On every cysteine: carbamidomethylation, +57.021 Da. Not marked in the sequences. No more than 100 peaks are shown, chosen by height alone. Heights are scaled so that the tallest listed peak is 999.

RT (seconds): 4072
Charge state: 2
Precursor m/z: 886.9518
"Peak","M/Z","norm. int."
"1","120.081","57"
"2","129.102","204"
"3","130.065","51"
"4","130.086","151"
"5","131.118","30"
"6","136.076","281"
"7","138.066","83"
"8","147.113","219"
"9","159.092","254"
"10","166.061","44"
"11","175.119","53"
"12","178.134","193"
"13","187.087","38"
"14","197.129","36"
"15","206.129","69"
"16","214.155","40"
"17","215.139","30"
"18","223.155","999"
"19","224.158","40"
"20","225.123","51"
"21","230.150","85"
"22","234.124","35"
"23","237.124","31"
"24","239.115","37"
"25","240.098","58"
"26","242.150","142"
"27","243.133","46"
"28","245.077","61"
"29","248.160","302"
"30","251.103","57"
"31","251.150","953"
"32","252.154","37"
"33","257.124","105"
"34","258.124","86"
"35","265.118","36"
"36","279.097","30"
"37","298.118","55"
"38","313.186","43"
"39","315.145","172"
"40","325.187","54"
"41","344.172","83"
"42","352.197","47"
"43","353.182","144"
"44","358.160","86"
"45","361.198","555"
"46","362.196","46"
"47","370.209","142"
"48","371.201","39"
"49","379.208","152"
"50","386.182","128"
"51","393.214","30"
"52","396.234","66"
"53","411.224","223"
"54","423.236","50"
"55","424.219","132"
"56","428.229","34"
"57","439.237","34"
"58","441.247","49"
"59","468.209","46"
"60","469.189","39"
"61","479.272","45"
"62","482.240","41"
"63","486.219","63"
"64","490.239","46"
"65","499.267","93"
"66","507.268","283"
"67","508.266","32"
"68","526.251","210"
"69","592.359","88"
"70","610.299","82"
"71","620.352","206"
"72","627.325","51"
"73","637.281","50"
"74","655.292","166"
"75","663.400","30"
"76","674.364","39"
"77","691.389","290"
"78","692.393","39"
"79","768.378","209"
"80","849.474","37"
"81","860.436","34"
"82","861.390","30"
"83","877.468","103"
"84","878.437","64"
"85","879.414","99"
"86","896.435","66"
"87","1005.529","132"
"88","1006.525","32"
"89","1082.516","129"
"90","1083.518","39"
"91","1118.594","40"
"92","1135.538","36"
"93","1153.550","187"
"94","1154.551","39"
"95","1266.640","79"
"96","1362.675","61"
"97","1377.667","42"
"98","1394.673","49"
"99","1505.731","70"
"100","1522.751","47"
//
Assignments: 147.11 is y1, 248.16 is y2, 411.22 is y3, 526.25 is y4, 655.29 is y5, 768.38 is y6, 896.44 is y7, 1082.52 is y8, 1153.55 is y9, 1266.64 is y10, 1522.75 is y12, 251.15 is b2, 379.21 is b3, 507.27 is b4, 620.35 is b5, 691.39 is b6, 877.47 is b7, 439.24 is b7^2, 1005.53 is b8, 1362.68 is b11, 129.10 is y1-H2O, 130.09 is y1-NH3, 230.15 is y2-H2O, 393.21 is y3-H2O, 637.28 is y5-H2O, 879.41 is y7-NH3, 1135.54 is y9-H2O, 1377.67 is y11-NH3, 1505.73 is y12-NH3, 361.20 is b3-H2O, 490.24 is b4-NH3, 674.36 is b6-NH3, 860.44 is b7-NH3, 223.16 is a2, 479.27 is a4, 592.36 is a5, 849.47 is a7, 878.44 is precursor-NH3^2, 214.16 is LQ-CO internal, 215.14 is LE-CO internal, 225.12 is LE-H2O internal, 237.12 is YT-CO internal, 242.15 is LQ internal, 243.13 is LE internal, 245.08 is ED internal, 251.10 is DY-CO internal, 257.12 is QQ internal, 258.12 is AW internal, 265.12 is YT internal, 279.10 is DY internal, 313.19 is QIA internal, 315.15 is WQ internal, 358.16 is LED internal, 370.21 is LQQ internal, 386.18 is AWQ internal, 428.23 is WQL internal, 441.25 is QQIA internal, 486.22 is QLED internal, 499.27 is QIAW internal, 136.08 is immonium Y, 159.09 is immonium W, 224.16 is a2 isotope, 252.15 is b2 isotope, 508.27 is b4 isotope, 692.39 is b6 isotope, 1006.53 is b8 isotope, 1083.52 is y8 isotope, 1154.55 is y9 isotope
What it could be:
* HLQQIAWQLEDYTK - 99%
PTMs: none
Elemental formula: C81H121N21O24
Calculated monoisotopic mass: 1771.8893 Da
Backbone bonds with an ion: 12 of 13
From protein: Pyruvate, phosphate dikinase (TDE_0844, Q73PF5)
Position in protein: 284-297
Taxon: Treponema denticola
Precursor neutral mass: 1771.889 Da
Stretches of unproven order: H1-L2

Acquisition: The biological material was derived from Treponema denticola ATCC 35405. Sample details: strain: ATCC 35405. The sample was digested using trypsin. Acquisition was done on Q Exactive.